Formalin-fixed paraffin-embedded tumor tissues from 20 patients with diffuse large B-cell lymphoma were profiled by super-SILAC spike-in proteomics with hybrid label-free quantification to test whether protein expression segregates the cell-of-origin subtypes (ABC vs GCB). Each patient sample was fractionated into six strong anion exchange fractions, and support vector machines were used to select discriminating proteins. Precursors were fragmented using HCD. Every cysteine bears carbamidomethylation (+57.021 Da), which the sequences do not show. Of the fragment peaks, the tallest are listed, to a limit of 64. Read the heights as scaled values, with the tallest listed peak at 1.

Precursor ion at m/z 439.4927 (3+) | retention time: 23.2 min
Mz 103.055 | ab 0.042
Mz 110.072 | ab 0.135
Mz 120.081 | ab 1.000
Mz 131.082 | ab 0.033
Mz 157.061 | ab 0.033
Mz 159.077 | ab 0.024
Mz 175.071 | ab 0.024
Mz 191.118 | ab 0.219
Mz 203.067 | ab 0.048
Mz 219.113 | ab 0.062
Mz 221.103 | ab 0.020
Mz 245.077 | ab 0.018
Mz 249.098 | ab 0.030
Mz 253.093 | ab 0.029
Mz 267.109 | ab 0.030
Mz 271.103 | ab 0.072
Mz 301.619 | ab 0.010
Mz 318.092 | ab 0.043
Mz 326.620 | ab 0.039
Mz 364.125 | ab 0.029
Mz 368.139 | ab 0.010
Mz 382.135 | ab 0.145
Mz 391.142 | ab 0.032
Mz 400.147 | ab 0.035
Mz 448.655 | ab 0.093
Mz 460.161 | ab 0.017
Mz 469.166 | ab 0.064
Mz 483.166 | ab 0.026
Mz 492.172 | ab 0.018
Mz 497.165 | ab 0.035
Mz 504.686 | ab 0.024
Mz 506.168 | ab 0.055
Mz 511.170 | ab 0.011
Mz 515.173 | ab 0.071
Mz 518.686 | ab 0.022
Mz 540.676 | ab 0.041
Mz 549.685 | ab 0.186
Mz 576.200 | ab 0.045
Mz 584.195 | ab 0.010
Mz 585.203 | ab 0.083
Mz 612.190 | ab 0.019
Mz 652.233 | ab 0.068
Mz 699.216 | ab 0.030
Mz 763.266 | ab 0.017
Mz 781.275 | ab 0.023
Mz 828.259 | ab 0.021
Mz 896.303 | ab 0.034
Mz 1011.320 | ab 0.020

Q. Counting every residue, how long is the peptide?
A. Residues: 11.

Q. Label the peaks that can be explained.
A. 271.103 is y2; 400.147 is y3; 515.173 is y4; 652.233 is y5; 326.620 is y5(2+); 781.275 is y6; 391.142 is y6(2+); 896.303 is y7; 448.655 is y7(2+); 1011.320 is y8; 506.168 is y8(2+); 549.685 is y9(2+); 585.203 is y10(2+); 219.113 is b2; 253.093 is y2-H2O; 382.135 is y3-H2O; 497.165 is y4-H2O; 763.266 is y6-H2O; 540.676 is y9-H2O(2+); 576.200 is y10-H2O(2+); 191.118 is a2; 131.082 is int. AS-CO; 159.077 is int. AS; 175.071 is int. SD-CO; 203.067 is int. SD; 245.077 is int. DE; 249.098 is int. EH-H2O; 267.109 is int. EH; 318.092 is int. SDD; 110.072 is immonium H; 120.081 is immonium F

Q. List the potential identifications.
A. FASDDEHDEHD (99%)

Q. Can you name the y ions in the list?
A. y2, y3, y4, y5, y6, y7, y8, y9 and y10.

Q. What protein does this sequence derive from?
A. Lupus La protein (SSB, P05455), residues 364 to 374.

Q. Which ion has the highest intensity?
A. The ion observed at m/z 120.081 is immonium F. It represents the immonium ion of phenylalanine.

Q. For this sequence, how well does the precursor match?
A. Calc. m/z 439.4936, error -2.0 ppm.